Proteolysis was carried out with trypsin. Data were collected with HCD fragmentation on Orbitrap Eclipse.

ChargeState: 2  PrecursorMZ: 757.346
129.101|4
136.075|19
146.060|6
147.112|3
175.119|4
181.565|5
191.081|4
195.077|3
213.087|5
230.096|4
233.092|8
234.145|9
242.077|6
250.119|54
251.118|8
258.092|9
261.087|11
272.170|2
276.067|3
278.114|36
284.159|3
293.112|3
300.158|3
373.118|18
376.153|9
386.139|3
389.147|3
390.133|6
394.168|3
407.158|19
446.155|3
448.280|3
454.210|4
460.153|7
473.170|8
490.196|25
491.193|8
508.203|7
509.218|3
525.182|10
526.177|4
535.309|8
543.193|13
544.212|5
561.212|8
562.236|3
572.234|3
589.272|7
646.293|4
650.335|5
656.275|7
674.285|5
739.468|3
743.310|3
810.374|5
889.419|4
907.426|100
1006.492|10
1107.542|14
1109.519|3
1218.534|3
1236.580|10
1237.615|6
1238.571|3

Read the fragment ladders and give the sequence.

Precursor m/z = 757.346, charge = 2+, neutral mass = 1512.677 Da.

y series, reading in from the C-terminus, initial value water plus a proton (19.018):
y1 147.112: +128.094 = K
y2 234.145: +87.033 = S
y4 448.280: +214.135 = a gap that may be L/I + T (this step gives no order)
y5 535.309: +87.029 = S
y6 650.335: +115.026 = D
y7 810.374: +160.039 = C(+57.02)
y8 907.426: +97.052 = P
y9 1006.492: +99.066 = V
y10 1107.542: +101.050 = T
y11 1236.580: +129.038 = E
Beyond the last y ion, up to the whole peptide (MH+): 277.10 = a gap that may be N + Y (this step gives no order)

b ions, from the N-terminus, starting at a proton (1.007):
b2 278.114: +277.107 = a gap that may be N + Y (this step gives no order)
b3 407.158: +129.044 = E
b4 508.203: +101.045 = T

Putting the steps together: {277.107}ETVPC[Carbamidomethyl]DS{214.135}SK. This is not a full sequence.

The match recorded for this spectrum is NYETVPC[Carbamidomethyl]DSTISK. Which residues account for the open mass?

- NY: calculated 277.106, observed 277.107
- TI: calculated 214.132, observed 214.135
The peptide's calculated mass is 1512.677 Da.

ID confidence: secure
Peak identities:
y1-H2O	129.101
imm Y	136.075
y1	147.112
internal PC[Carbamidomethyl]-CO	230.096
y2	234.145
a2	250.119
internal PC[Carbamidomethyl]	258.092
b2-NH3	261.087
internal C[Carbamidomethyl]D	276.067
b2	278.114
internal YE	293.112
internal PC[Carbamidomethyl]D	373.118
b3-H2O	389.147
b3-NH3	390.133
b3	407.158
y4	448.280
y8 2+	454.210
internal PC[Carbamidomethyl]DS	460.153
b4-H2O	490.196
b4	508.203
y5	535.309
b5-H2O	589.272
y6	650.335
internal PC[Carbamidomethyl]DSTI	674.285
y7	810.374
y8-H2O	889.419
y8	907.426
y9	1006.492
y10	1107.542
y11	1236.580